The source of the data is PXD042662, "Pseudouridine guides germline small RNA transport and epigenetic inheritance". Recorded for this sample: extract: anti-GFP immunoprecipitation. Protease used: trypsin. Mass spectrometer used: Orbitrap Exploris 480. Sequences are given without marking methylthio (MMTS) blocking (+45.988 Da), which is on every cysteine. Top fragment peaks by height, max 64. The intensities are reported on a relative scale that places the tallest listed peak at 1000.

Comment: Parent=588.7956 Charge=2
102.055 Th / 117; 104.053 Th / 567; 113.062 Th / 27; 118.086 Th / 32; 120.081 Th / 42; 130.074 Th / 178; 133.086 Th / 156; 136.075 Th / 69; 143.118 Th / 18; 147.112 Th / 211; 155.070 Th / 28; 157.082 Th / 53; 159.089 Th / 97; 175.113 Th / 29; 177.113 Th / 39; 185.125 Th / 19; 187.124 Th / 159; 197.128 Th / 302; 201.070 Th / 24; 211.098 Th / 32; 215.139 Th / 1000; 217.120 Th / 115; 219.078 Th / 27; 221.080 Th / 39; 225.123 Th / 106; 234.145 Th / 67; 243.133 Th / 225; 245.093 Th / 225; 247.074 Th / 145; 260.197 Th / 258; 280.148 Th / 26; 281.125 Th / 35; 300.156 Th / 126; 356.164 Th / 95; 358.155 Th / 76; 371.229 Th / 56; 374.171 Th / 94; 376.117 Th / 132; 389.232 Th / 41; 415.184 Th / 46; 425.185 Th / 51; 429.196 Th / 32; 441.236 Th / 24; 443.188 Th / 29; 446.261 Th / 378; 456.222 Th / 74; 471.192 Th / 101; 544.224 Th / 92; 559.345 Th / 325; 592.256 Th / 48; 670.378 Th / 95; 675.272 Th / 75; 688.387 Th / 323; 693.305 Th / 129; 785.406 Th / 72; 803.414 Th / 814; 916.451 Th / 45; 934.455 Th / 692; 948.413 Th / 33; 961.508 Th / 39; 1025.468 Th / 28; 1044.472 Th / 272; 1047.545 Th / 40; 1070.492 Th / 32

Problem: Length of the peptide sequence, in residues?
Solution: The peptide has 10 residues.

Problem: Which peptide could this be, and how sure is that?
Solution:
1. ELMDELGELK (99%)

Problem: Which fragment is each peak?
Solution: 147.11 = y_1 +K, 260.20 = y_2 +L, 446.26 = y_4 +GE, 559.35 = y_5 +L, 688.39 = y_6 +E, 803.41 = y_7 +D, 934.46 = y_8 +M, 1047.55 = y_9 +L, 243.13 = b_2 +EL, 374.17 = b_3 +M, 371.23 = y_3-H2O, 670.38 = y_6-H2O, 785.41 = y_7-H2O, 916.45 = y_8-H2O, 225.12 = b_2-H2O, 356.16 = b_3-H2O, 471.19 = b_4-H2O, 102.06 = a_1, 215.14 = a_2, 219.08 = MD-CO internal, 247.07 = MD internal, 300.16 = ELG internal, 376.12 = MDE internal, 415.18 = DELG internal, 429.20 = ELGE internal, 104.05 = M immonium

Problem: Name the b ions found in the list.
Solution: b2 and b3.

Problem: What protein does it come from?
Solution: COP1-interactive protein 1 (CIP1, F4JZY1), residues 664 to 673 (other genes whose proteins hold it: 4).